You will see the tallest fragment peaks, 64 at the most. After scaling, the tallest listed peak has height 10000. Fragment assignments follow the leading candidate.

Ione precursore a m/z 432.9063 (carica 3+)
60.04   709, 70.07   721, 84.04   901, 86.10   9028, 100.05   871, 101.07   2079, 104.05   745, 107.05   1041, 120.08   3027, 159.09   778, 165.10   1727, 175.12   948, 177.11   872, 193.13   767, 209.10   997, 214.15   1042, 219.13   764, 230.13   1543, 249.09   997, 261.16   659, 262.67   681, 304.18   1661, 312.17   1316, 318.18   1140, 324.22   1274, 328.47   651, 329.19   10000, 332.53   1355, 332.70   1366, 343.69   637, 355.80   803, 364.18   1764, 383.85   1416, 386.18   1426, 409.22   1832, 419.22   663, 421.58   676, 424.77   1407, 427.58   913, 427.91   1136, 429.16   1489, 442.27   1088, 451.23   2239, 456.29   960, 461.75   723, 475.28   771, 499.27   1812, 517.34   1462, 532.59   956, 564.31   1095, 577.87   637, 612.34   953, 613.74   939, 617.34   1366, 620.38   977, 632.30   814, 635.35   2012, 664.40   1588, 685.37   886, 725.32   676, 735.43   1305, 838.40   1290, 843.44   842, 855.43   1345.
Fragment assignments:
- 70.07: Imm-P
- 86.10: Imm-L/I
- 101.07: Imm-Q
- 159.09: Imm-W
- 175.12: y1
- 230.13: a2
- 312.17: y3-NH3
- 329.19: y3
- 386.18: b3
- 442.27: y4
- 499.27: b4
- 612.34: b5
- 685.37: y6
- 838.40: b7-NH3
- 855.43: b7
Hits: {"AWQILDQIPGR": "98%"}
Modified residues: none | Error: -1.2 ppm | Measured neutral mass: 1295.697 Da | Residues the ladder does not order: A1-Q3, D6-Q7, P9-G10

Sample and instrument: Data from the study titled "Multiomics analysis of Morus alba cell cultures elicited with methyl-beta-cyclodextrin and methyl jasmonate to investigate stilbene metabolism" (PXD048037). Organism(s): Morus alba. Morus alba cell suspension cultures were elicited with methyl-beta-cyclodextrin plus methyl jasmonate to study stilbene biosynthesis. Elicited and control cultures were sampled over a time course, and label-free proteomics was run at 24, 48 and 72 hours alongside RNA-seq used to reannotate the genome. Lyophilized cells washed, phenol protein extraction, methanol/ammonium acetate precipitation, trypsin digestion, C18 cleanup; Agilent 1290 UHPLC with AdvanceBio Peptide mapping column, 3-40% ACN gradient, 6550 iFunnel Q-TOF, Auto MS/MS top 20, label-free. Conditions of this sample: material: suspension culture cells; extract: total protein, phenol extraction, tryptic digest; time: 24 h. Protease for the digest: trypsin. Instrument = 6550 iFunnel Q-TOF LC/MS; fragmentation = CID.